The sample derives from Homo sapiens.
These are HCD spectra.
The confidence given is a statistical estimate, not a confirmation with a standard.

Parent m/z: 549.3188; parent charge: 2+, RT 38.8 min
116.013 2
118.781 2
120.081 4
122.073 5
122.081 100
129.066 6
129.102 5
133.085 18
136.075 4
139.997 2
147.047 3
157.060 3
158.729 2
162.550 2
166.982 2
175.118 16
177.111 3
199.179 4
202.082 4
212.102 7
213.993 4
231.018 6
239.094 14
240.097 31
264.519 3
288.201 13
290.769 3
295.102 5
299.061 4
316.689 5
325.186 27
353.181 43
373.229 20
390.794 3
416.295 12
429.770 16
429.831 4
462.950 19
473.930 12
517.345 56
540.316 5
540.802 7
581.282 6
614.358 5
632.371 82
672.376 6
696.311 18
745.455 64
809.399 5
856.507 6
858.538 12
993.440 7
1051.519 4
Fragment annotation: y1 (175.118); y2 (288.201); precursor-H2O++ (540.316); precursor-NH3++ (540.802)
Top hit: [Gln->pyro-Glu]-QKLIDTQIR (confidence 0.45)
Measured neutral mass: 1096.623 Da